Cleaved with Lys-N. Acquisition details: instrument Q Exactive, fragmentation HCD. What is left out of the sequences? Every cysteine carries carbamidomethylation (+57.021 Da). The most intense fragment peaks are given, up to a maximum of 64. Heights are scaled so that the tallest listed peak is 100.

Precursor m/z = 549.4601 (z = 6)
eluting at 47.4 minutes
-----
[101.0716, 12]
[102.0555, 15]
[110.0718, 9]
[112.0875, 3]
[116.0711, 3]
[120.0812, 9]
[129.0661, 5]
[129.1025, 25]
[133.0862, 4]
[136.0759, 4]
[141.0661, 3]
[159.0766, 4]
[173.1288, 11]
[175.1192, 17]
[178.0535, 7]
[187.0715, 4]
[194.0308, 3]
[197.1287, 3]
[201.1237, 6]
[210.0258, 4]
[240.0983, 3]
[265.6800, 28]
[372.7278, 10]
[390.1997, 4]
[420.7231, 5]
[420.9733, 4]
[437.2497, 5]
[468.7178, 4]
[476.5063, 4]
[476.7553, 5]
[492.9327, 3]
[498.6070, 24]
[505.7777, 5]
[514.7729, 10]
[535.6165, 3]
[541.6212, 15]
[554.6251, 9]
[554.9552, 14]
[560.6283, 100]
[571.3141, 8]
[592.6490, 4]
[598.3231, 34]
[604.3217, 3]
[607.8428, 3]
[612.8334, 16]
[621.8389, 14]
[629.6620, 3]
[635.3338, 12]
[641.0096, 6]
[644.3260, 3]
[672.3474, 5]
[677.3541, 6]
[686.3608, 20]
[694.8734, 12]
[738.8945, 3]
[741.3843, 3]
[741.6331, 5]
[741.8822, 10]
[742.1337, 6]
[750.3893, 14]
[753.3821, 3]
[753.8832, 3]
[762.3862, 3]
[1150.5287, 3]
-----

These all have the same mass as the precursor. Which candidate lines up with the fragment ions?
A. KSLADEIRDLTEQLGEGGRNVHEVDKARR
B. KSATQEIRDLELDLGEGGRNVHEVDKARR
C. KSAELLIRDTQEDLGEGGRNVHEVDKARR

Answer: A

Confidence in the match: near certain, 99%
Ion assignments: y(1) +R 175.12; y(4) 2+ +KAR 265.68; y(6) 2+ +VD 372.73; y(7) 2+ +E 437.25; y(8) 2+ +H 505.78; y(13) 3+ 498.61; y(14) 3+ +E 541.62; y(15) 3+ +G 560.63; y(16) 3+ +L 598.32; y(17) 3+ +Q 641.01; b(6) 644.33; b(9) 2+ +IRD 514.77; b(10) 2+ +L 571.31; b(11) 2+ +T 621.84; b(12) 2+ +E 686.36; b(13) 2+ +Q 750.39; y(13)-NH3 2+ 738.89; b(11)-H2O 2+ 612.83; b(12)-H2O 2+ 677.35; b(13)-H2O 2+ 741.38; b(13)-NH3 2+ 741.88; int(AD-CO) 159.08; int(SL-CO) 173.13; int(AD) 187.07; int(SL) 201.12; Imm-Q 101.07; Imm-E 102.06; Imm-H 110.07; Imm-R-NH3 112.09